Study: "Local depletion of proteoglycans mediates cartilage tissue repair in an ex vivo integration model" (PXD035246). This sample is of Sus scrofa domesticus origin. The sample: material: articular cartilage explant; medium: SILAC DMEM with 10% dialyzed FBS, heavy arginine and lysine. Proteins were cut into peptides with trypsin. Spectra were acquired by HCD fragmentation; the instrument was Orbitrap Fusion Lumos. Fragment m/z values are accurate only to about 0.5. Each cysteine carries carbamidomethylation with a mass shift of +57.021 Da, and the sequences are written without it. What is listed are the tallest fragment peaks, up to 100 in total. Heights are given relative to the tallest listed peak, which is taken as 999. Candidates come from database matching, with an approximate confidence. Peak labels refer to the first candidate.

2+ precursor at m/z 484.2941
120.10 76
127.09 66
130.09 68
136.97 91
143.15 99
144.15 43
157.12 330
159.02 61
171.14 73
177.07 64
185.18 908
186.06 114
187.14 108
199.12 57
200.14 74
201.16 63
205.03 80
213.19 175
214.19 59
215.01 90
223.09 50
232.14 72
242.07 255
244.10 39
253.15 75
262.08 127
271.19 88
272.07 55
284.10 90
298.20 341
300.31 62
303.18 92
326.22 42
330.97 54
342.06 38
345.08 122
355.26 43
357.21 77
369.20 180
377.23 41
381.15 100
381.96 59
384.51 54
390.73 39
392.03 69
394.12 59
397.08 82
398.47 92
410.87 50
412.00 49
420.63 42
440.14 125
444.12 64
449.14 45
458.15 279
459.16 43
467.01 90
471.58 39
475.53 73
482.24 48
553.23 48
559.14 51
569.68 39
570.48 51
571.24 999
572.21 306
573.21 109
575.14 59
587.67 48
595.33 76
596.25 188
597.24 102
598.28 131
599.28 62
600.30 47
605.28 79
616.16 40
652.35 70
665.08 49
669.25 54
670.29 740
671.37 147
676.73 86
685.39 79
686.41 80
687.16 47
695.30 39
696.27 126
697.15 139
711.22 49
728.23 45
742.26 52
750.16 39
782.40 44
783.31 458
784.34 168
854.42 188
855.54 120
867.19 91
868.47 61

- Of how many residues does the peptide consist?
  Its length is 9 residues.

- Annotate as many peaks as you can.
  242.07 → y2 +GR[Label:13C(6)15N(4)]
357.21 → y3 +D
458.15 → y4 +T
571.24 → y5 +I
670.29 → y6 +V
783.31 → y7 +L
854.42 → y8 +A
298.20 → b3 +IAL
397.08 → b4 +V
440.14 → y4-H2O
553.23 → y5-H2O
652.35 → y6-H2O
157.12 → a2
369.20 → a4
185.18 → y1 or b2
459.16 → y4 M+1
572.21 → y5 M+1
671.37 → y6 M+1
784.34 → y7 M+1
855.54 → y8 M+1

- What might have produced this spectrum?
  IALVITDGR[Label:13C(6)15N(4)]
Estimated confidence: 99%

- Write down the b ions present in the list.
  b3 and b4.

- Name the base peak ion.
  The peak at m/z 571.24 is y5: the last 5 residues (ITDGR), charge 1+.

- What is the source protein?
  Collagen alpha-1(VI) chain (A0A480QX91), residues 845 to 853; the same sequence is also encoded elsewhere (other genes: 6).